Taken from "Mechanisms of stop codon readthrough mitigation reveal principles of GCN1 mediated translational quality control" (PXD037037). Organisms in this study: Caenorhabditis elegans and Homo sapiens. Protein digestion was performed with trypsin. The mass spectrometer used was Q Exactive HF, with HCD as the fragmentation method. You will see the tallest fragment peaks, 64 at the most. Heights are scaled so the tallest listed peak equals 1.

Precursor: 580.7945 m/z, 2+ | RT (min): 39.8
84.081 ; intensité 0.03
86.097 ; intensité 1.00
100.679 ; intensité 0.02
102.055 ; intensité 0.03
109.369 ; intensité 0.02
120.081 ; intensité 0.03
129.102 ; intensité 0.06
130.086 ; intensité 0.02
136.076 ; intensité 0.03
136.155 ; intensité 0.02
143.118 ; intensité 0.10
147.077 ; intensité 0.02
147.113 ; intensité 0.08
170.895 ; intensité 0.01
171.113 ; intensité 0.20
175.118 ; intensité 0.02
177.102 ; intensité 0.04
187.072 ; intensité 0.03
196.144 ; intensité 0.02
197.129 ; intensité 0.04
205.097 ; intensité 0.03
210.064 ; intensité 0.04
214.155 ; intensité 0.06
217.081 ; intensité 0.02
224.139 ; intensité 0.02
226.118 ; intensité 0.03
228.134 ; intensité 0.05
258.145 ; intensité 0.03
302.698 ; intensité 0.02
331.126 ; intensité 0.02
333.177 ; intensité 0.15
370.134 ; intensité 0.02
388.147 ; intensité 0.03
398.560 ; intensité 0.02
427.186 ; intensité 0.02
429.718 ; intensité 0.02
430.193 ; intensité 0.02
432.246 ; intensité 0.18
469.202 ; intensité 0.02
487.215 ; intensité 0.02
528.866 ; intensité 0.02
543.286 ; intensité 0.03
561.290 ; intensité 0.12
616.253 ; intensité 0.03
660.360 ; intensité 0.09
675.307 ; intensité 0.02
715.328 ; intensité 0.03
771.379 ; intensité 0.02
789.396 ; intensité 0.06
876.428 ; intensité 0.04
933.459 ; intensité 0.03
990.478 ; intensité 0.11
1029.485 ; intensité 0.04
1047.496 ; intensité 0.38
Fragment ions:
K-NH3 immonium: 84.081
L/I immonium: 86.097
E immonium: 102.055
y1-H2O: 129.102
y1-NH3: 130.086
a2: 143.118
y1: 147.113
b2: 171.113
int(GE): 187.072
int(SE): 217.081
b3: 228.134
y2-H2O: 258.145
int(GGSE): 331.126
y3: 333.177
y8-H2O(2+): 429.718
y4: 432.246
y5-H2O: 543.286
y5: 561.290
y6: 660.360
y7-H2O: 771.379
y7: 789.396
y8: 876.428
y9: 933.459
y10: 990.478
y11-H2O: 1029.485
y11: 1047.496
Peptide: IGGGSEVEVGEK (confident)
Calculated monoisotopic mass: 1159.5721 Da
Error: +2.0 ppm
Matched intensity: 81%
Backbone bonds with an ion: 10 of 11
Neutral mass: 1159.574 Da